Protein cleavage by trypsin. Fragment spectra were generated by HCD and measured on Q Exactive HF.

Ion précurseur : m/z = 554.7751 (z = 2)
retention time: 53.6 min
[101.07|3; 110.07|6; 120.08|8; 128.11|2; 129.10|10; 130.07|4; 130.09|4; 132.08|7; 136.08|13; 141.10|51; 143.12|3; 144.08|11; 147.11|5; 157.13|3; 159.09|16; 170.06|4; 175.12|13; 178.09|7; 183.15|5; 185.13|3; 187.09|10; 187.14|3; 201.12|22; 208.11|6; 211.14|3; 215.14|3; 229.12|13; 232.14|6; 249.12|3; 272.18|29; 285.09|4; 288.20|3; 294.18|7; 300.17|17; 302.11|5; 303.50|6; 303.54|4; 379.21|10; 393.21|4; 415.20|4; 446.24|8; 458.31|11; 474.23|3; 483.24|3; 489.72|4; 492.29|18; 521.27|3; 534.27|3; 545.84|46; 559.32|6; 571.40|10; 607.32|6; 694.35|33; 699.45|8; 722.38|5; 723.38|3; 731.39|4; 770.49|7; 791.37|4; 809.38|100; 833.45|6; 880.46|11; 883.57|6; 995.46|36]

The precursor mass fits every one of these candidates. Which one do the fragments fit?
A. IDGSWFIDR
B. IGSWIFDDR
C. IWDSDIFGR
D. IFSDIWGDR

The answer is C, IWDSDIFGR.

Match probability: 0.99
What each peak is:
120.08	Imm-F
159.09	Imm-W
175.12	y1
201.12	internal DI-CO
229.12	internal DI
232.14	y2
272.18	a2
300.17	b2
302.11	internal WD
379.21	y3
415.20	b3
489.72	y8-NH3++
492.29	y4
607.32	y5
694.35	y6
791.37	y7-H2O
809.38	y7
995.46	y8